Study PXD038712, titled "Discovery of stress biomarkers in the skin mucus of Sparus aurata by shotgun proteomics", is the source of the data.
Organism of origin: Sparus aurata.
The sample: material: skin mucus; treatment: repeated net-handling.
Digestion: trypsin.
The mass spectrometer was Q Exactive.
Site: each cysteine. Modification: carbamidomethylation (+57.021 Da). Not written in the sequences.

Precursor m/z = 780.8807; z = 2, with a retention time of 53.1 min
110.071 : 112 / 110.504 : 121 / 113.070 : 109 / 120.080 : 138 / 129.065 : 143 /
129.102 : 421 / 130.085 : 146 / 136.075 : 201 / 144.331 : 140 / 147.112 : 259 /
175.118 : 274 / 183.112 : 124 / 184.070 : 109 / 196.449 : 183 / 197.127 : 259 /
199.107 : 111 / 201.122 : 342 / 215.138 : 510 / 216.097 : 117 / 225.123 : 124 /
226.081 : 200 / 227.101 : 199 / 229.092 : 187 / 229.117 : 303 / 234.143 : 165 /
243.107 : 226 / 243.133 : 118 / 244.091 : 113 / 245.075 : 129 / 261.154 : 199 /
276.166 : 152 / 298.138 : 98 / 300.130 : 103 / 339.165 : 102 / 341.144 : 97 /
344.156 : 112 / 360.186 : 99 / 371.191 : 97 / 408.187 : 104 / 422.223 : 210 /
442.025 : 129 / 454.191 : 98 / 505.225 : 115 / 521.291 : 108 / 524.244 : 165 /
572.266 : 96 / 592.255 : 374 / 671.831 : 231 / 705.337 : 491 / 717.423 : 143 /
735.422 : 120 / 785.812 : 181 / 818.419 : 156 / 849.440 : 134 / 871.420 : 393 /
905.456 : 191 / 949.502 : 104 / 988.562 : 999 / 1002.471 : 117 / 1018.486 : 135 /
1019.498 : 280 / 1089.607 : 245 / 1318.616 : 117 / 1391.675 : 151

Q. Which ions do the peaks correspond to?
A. {"129.102": "y1-H2O", "130.085": "y1-NH3", "147.112": "y1", "215.138": "a2", "225.123": "b2-H2O", "243.133": "b2", "261.154": "y2", "300.130": "int(NNA)", "339.165": "b3-H2O", "454.191": "b4-NH3", "505.225": "y4", "524.244": "b5-H2O", "592.255": "y5", "705.337": "y6", "818.419": "y7", "905.456": "y8", "1002.471": "y9-NH3", "1019.498": "y9", "1318.616": "y12"}

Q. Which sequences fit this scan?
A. EINNANSILSDENK, probability 0.99

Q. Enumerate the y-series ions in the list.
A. y1, y2, y4, y5, y6, y7, y8, y9 and y12.

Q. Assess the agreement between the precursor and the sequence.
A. Theory gives m/z 780.8786; the error is then +2.6 ppm.

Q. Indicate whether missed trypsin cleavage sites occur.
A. The peptide contains none.